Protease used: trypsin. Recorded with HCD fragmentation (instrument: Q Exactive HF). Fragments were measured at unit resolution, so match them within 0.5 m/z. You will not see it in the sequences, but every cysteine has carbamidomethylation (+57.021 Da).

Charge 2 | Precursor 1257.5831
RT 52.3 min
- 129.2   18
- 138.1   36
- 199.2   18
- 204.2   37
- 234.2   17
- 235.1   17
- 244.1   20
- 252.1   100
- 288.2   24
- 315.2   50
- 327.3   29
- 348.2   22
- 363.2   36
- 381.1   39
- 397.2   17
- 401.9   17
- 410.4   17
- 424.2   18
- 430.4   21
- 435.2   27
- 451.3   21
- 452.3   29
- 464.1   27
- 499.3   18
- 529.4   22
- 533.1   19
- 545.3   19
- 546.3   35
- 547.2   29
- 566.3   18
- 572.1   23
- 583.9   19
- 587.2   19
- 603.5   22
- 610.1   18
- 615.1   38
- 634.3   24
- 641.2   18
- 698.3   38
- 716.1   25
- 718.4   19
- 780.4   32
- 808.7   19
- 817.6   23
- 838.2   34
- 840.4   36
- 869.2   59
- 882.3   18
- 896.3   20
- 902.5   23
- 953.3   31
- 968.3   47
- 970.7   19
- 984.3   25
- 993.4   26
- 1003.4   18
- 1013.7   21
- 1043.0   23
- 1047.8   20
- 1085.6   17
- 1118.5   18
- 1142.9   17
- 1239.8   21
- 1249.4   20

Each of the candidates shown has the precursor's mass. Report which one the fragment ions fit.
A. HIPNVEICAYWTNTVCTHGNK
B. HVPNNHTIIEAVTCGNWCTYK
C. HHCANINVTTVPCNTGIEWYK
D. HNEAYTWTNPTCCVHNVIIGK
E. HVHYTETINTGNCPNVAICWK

D
The counts of b and y ions that match are 3 for A, 0 for B, 4 for C, 13 for D and 0 for E.

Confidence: near certain
Assigned peaks: 252.1 b2, 381.1 b3, 698.3 b6-H2O, 615.1 b5, 204.2 y2, 363.2 b3-H2O, 780.4 y7, 452.3 b4, 435.2 b4-NH3, 716.1 b6, 902.5 b7, 529.4 y5, 430.4 y4, 587.2 a5, 1003.4 b8, 424.2 a4, 234.2 b2-H2O